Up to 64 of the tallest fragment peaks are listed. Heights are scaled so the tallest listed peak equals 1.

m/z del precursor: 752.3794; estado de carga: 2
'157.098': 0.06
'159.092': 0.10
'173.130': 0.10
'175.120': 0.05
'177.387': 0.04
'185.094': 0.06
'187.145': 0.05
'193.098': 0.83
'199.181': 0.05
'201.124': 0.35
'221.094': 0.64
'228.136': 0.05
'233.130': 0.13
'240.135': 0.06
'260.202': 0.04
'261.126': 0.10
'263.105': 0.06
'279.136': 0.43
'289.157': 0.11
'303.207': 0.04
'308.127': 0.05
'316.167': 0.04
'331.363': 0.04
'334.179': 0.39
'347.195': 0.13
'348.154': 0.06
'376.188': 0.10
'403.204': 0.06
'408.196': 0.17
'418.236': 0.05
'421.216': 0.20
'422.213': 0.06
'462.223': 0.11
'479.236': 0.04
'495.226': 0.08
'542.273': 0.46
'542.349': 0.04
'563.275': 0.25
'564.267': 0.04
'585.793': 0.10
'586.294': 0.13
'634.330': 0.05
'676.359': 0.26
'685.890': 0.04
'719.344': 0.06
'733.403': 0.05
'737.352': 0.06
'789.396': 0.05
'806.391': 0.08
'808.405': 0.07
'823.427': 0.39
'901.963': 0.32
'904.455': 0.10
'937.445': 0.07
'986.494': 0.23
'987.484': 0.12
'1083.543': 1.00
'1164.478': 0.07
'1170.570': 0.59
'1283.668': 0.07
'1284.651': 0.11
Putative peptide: GYLSPYFITN(+0.98)AEK
Estimated probability: 0.99
Mods: deamidation on N10 | Chemical formula: C71H102N14O22 | Error: +9.9 ppm
Labelled peaks:
'157.098': 0.06 (int SP-CO)
'159.092': 0.10 (?)
'173.130': 0.10 (int LS-CO)
'175.120': 0.05 (?)
'177.387': 0.04 (?)
'185.094': 0.06 (int SP)
'187.145': 0.05 (?)
'193.098': 0.83 (a2)
'199.181': 0.05 (?)
'201.124': 0.35 (int LS)
'221.094': 0.64 (b2)
'228.136': 0.05 (?)
'233.130': 0.13 (int PY-CO)
'240.135': 0.06 (?)
'260.202': 0.04 (?)
'261.126': 0.10 (int PY)
'263.105': 0.06 (?)
'279.136': 0.43 (?)
'289.157': 0.11 (?)
'303.207': 0.04 (?)
'308.127': 0.05 (?)
'316.167': 0.04 (b3-H2O)
'331.363': 0.04 (?)
'334.179': 0.39 (b3)
'347.195': 0.13 (y3)
'348.154': 0.06 (?)
'376.188': 0.10 (?)
'403.204': 0.06 (b4-H2O)
'408.196': 0.17 (int PYF)
'418.236': 0.05 (?)
'421.216': 0.20 (b4)
'422.213': 0.06 (?)
'462.223': 0.11 (y4)
'479.236': 0.04 (?)
'495.226': 0.08 (int SPYF)
'542.273': 0.46 (y9 2+)
'542.349': 0.04 (?)
'563.275': 0.25 (y5)
'564.267': 0.04 (?)
'585.793': 0.10 (y10 2+)
'586.294': 0.13 (y10 2+ M+1)
'634.330': 0.05 (?)
'676.359': 0.26 (y6)
'685.890': 0.04 (?)
'719.344': 0.06 (?)
'733.403': 0.05 (?)
'737.352': 0.06 (int PYFITN(+0.98))
'789.396': 0.05 (?)
'806.391': 0.08 (y7-NH3)
'808.405': 0.07 (?)
'823.427': 0.39 (y7)
'901.963': 0.32 (?)
'904.455': 0.10 (?)
'937.445': 0.07 (?)
'986.494': 0.23 (y8)
'987.484': 0.12 (?)
'1083.543': 1.00 (y9)
'1164.478': 0.07 (?)
'1170.570': 0.59 (y10)
'1283.668': 0.07 (y11)
'1284.651': 0.11 (?)

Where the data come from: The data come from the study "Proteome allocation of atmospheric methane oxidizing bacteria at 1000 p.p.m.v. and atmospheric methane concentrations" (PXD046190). The study covers Methylocystis rosea SV97 and Methylocapsa palsarum. Recorded for this sample: strain: MG08; material: cells from filter culture. Digested with trypsin. Mass spectrometer Orbitrap Exploris 480, fragmentation HCD.